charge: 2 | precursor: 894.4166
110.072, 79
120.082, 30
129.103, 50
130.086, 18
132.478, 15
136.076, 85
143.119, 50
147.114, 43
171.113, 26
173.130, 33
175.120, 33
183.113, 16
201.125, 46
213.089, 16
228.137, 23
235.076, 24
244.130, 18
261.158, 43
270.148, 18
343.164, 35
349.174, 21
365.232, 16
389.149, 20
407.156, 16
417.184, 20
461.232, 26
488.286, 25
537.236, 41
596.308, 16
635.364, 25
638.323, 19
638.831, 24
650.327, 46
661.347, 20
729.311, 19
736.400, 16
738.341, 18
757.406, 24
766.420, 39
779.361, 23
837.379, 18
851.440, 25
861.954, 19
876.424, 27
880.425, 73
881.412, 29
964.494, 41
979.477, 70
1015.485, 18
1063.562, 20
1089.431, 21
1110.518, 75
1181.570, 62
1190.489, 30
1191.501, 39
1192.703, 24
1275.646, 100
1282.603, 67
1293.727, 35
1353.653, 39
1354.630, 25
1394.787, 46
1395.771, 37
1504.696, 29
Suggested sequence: VTSM(+15.99)ATAMVTELGMSDK
Estimated confidence: 99%
Modifications: oxidation on M4; Molecular formula: C72H126N18O28S3; Explained intensity: 36%; Backbone bonds with an ion: 12 of 16; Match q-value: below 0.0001
Annotation: {"y1+ +K": 147.114, "y3+ +SD": 349.174, "y5+ +GM": 537.236, "y6+ +L": 650.327, "y7+ +E": 779.361, "y8+ +T": 880.425, "y9+ +V": 979.477, "y10+ +M": 1110.518, "y11+ +A": 1181.570, "y12+ +T": 1282.603, "y13+ +A": 1353.653, "b2+ +VT": 201.125, "y1-H2O+": 129.103, "y1-NH3+": 130.086, "y2-H2O+": 244.130, "b2-H2O+": 183.113, "b3-H2O+": 270.148, "b4-H2O+": 417.184, "a2+": 173.130}

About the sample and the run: The biological material was derived from Saccharomyces cerevisiae. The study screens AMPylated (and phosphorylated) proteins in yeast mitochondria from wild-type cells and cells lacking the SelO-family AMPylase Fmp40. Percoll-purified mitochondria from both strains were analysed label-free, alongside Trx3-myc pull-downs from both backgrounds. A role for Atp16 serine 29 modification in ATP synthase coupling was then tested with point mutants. Percoll-gradient purified mitochondria from YPGlyA-grown cells, guanidine lysis, acetone precipitation, tryptic digestion; Evosep One with Orbitrap Exploris 480, DDA positive mode; searches include phosphoadenosine (HKSTY) and phosphorylation variable modifications. The sample: material: mitochondria; genotype: wild type; method: Orbitrap Exploris 480, DDA positive mode. Peptides were produced with trypsin as the protease. The experiment used HCD for fragmentation.